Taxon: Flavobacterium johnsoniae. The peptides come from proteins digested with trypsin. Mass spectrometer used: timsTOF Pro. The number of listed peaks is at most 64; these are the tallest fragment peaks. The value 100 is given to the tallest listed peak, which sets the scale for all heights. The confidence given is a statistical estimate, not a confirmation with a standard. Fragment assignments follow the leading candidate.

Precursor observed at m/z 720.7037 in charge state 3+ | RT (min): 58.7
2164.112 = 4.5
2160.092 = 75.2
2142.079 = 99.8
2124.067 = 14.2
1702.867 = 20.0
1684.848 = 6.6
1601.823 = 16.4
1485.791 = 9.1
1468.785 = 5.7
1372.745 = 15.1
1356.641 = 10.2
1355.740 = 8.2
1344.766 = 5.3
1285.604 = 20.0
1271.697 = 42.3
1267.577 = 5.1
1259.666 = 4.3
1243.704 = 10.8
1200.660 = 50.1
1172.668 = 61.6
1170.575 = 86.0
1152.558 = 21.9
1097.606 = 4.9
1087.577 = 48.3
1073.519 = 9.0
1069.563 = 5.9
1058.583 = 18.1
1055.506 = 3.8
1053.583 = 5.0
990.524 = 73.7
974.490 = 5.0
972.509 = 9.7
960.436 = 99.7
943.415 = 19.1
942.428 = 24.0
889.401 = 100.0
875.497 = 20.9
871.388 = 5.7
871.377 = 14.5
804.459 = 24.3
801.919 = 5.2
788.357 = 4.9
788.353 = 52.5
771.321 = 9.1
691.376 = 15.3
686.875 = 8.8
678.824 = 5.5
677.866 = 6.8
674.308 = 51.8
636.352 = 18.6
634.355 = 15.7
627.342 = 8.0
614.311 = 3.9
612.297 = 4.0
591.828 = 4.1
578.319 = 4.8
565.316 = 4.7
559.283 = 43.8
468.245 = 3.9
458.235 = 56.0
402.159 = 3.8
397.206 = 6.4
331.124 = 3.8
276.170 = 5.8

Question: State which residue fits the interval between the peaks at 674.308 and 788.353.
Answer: A gap of 114.045 fits asparagine (N), residue mass 114.043.

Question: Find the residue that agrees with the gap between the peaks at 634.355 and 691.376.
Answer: Between the peaks lies a gap of 57.021, matching glycine (G), for which the residue mass is 57.021.

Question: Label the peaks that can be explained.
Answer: 458.235 (y4+), 559.283 (y5+), 674.308 (y6+), 788.353 (y7+), 889.401 (y8+), 960.436 (y9+), 1073.519 (y10+), 1170.575 (y11+), 1285.604 (y12+), 1356.641 (y13+), 678.824 (y13++), 276.170 (b2+), 634.355 (b6+), 691.376 (b7+), 804.459 (b8+), 875.497 (b9+), 990.524 (b10+), 1087.577 (b11+), 1200.660 (b12+), 1271.697 (b13+), 636.352 (b13++), 1372.745 (b14+), 686.875 (b14++), 1601.823 (b16+), 1702.867 (b17+), 771.321 (y7-NH3+), 871.388 (y8-H2O+), 942.428 (y9-H2O+), 943.415 (y9-NH3+), 1055.506 (y10-H2O+), 1152.558 (y11-H2O+), 972.509 (b10-H2O+), 1069.563 (b11-H2O+), 591.828 (b12-H2O++), 627.342 (b13-H2O++), 677.866 (b14-H2O++), 1468.785 (b15-H2O+), 1684.848 (b17-H2O+), 1172.668 (a12+), 1243.704 (a13+), 2160.092 (prec+), 331.124 (int TND), 397.206 (int IADP), 402.159 (int ATND), 612.297 (int PIATND)

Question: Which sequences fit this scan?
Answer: FKTSGLGIADPIATNDTPEGR
Reliability: 99%

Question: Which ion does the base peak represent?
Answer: The signal at m/z 889.401 corresponds to y8+, namely the last 8 residues (TNDTPEGR), charge 1+.

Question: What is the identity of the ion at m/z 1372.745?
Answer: The peak at m/z 1372.745 belongs to b14+, i.e. the first 14 residues (FKTSGLGIADPIAT), charge 1+.

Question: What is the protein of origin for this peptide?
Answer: Outer membrane protein OmpA (SAMN05444388_103241, A0A1M5KWV7), residues 185 to 205.

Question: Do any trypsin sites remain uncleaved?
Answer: missed=1; after K2.